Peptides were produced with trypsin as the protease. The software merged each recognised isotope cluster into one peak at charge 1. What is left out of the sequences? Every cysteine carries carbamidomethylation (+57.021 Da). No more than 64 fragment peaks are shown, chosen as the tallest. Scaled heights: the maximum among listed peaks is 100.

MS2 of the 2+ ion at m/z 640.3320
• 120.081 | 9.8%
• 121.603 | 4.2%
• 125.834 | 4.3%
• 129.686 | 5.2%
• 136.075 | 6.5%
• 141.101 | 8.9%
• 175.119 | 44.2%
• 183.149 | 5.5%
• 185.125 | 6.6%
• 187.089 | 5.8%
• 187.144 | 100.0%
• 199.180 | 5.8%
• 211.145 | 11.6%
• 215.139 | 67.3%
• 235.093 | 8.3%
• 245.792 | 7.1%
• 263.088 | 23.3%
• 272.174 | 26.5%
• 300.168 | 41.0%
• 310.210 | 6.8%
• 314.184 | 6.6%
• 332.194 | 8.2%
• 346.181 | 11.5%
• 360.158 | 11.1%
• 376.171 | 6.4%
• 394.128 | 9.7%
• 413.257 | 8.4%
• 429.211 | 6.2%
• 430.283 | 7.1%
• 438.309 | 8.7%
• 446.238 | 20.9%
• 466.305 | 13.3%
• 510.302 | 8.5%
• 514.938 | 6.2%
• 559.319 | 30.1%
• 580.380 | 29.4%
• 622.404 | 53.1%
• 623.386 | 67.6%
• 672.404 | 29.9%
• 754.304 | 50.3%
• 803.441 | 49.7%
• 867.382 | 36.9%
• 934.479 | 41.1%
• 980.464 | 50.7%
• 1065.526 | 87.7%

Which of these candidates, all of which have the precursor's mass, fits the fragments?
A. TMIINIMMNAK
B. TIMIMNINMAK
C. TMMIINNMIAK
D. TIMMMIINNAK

Option D.

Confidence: 99%
Annotation: 332.194: y3; 446.238: y4; 559.319: y5; 672.404: y6; 803.441: y7; 934.479: y8; 1065.526: y9; 215.139: b2; 346.181: b3; 314.184: y3-H2O; 429.211: y4-NH3; 187.144: a2; 235.093: internal MM-CO; 263.088: internal MM; 376.171: internal IMM; 394.128: internal MMM